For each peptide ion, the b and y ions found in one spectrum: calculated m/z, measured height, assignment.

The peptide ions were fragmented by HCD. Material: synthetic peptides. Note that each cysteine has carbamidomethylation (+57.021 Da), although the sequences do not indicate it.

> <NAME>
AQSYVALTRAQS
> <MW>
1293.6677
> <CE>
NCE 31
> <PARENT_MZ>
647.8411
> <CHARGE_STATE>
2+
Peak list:
746.416: 1.000 y7
1095.579: 0.740 y10
200.103: 0.630 b2
845.484: 0.550 y8
675.378: 0.370 y6
562.294: 0.320 y5
1008.547: 0.270 y9
287.135: 0.230 b3
990.537: 0.100 b9
461.247: 0.080 y4
450.198: 0.050 b4
549.267: 0.050 b5
1061.574: 0.050 b10
620.304: 0.040 b6
234.108: 0.030 y2
106.050: 0.020 y1
305.146: 0.010 y3

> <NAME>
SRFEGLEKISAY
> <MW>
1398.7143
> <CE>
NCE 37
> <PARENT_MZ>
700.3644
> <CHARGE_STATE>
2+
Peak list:
819.400: 1.000 b7
947.495: 0.550 b8
690.357: 0.350 b6
182.081: 0.240 y1
530.793: 0.190 b9²⁺
520.251: 0.170 b4
577.273: 0.130 b5
574.309: 0.110 b10²⁺
253.118: 0.100 y2
244.140: 0.060 b2
1060.579: 0.050 b9
474.251: 0.040 b8²⁺
581.329: 0.030 y5
340.150: 0.020 y3
391.209: 0.020 b3
609.828: 0.020 b11²⁺

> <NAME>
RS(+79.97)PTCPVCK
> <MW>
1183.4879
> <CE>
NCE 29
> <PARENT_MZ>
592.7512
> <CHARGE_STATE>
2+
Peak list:
307.143: 1.000 y2
324.107: 0.860 b2
861.396: 0.810 y7
878.359: 0.780 b7
503.265: 0.500 y4
682.238: 0.480 b5
1038.390: 0.240 b8
147.113: 0.220 y1
663.295: 0.100 y5
390.149: 0.070 b6²⁺
439.683: 0.050 b7²⁺
406.212: 0.040 y3
341.623: 0.020 b5²⁺

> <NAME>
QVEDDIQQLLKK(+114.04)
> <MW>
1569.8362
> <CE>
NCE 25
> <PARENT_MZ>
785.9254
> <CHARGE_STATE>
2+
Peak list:
389.251: 1.000 y2
1343.717: 0.780 y10
261.156: 0.750 y1
871.536: 0.740 y6
502.335: 0.550 y3
615.419: 0.490 y4
743.477: 0.440 y5
1214.674: 0.360 y9
228.134: 0.310 b2
984.620: 0.310 y7
672.362: 0.290 y10²⁺
1099.647: 0.260 y8
1182.600: 0.220 b10
357.177: 0.210 b3
700.315: 0.190 b6
587.231: 0.170 b5
1069.516: 0.170 b9
721.896: 0.130 y11²⁺
828.373: 0.120 b7
956.432: 0.110 b8
1310.695: 0.110 b11
472.204: 0.100 b4
607.841: 0.080 y9²⁺
1442.785: 0.050 y11

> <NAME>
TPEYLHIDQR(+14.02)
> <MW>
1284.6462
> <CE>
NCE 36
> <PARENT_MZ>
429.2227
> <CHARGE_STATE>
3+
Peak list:
317.193: 1.000 y2
341.685: 0.340 y5²⁺
545.304: 0.320 y4
682.363: 0.280 y5
432.220: 0.230 y3
199.108: 0.190 b2
189.135: 0.110 y1
795.447: 0.090 y6
398.227: 0.060 y6²⁺
544.280: 0.050 y8²⁺
479.759: 0.040 y7²⁺
958.510: 0.040 y7
328.150: 0.010 b3
491.214: 0.010 b4
592.807: 0.010 y9²⁺
1087.553: 0.010 y8